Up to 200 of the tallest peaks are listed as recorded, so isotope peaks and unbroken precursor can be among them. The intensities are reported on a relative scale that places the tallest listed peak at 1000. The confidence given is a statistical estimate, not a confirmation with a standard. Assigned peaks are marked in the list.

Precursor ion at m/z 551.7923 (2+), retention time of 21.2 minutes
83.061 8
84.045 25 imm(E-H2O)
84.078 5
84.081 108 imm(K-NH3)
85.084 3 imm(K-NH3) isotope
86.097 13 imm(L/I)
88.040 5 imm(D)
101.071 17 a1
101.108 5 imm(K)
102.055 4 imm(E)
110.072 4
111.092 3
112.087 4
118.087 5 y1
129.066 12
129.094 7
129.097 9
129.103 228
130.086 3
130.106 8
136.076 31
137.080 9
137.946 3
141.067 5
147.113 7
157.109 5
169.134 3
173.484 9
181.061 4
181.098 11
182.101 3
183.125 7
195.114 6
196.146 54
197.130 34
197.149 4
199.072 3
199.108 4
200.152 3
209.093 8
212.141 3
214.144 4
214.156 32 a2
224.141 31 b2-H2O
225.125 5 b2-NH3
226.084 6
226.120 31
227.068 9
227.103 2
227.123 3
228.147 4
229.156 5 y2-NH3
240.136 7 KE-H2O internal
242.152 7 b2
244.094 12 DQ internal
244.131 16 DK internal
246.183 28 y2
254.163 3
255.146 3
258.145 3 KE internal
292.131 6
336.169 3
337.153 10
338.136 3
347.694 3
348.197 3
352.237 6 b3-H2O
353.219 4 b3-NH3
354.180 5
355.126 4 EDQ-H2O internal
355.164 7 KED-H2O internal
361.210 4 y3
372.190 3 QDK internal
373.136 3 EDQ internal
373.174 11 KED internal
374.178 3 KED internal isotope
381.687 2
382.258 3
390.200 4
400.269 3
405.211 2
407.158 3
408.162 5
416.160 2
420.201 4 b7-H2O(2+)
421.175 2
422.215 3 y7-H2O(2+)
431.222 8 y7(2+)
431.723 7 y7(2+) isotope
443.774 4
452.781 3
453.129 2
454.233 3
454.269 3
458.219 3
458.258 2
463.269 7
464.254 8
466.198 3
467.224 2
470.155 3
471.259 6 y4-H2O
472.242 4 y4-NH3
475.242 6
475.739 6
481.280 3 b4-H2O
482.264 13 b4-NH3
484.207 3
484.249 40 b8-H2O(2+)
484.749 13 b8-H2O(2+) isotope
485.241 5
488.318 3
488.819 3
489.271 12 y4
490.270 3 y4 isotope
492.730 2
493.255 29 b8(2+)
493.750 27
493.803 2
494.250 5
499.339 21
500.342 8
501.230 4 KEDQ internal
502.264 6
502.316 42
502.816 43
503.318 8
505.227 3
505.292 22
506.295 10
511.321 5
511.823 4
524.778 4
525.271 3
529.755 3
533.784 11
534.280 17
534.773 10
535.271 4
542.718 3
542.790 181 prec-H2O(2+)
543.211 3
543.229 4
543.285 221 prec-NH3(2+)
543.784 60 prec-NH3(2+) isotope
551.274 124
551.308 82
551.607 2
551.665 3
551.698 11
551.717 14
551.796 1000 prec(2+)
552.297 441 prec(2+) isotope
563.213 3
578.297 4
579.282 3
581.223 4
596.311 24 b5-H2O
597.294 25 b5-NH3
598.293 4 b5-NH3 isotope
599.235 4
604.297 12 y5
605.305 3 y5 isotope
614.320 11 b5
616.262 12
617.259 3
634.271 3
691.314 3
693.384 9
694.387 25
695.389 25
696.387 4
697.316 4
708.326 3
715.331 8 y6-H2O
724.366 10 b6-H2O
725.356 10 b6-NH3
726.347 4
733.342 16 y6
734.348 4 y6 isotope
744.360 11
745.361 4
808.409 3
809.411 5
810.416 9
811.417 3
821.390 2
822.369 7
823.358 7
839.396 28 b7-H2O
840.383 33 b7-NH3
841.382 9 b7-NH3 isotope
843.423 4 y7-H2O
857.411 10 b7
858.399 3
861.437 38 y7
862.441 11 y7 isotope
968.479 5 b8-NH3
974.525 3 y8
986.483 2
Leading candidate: QLKEDQDKV (confidence 99%)
Mods: none
Elemental formula: C46H79N13O18
Calculated monoisotopic mass: 1101.5666 Da
Precursor error: +3.1 ppm
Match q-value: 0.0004
Order not fixed by the main ion series: none

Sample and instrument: The sample is from Homo sapiens. The peptides under study were measured in the absence of a protease digestion step. Mass spectrometer Orbitrap Fusion, fragmentation HCD.